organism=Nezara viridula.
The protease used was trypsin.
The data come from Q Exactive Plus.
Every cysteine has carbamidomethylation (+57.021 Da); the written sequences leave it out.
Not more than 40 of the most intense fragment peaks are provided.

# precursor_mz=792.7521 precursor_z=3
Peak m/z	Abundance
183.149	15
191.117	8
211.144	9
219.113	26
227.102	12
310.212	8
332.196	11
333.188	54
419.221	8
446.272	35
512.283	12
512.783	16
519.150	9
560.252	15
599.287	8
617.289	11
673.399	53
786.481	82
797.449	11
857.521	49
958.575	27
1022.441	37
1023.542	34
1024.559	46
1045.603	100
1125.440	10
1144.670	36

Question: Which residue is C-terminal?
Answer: Arginine, written R.

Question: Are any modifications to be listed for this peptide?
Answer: No, there is none to report.

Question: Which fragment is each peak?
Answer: int. PI-CO (183.149) | a2 (191.117) | int. PI (211.144) | b2 (219.113) | int. PIV (310.212) | b3 (332.196) | y3 (333.188) | y4 (446.272) | b6-H2O (617.289) | y6 (673.399) | y7 (786.481) | y8 (857.521) | y9 (958.575) | b10 (1022.441) | y10 (1045.603) | y11 (1144.670)

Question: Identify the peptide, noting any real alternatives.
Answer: FAISSESANDPIVSTALNLLSAR
Conf.: 99%

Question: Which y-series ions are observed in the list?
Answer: y3, y4, y6, y7, y8, y9, y10 and y11.

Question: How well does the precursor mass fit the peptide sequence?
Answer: The mass error is +0.5 ppm, as the calculated m/z is 792.7517.

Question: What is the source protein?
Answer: TOG domain-containing protein (NEZAVI_LOCUS11281, A0A9P0HI52), residues 972 to 994.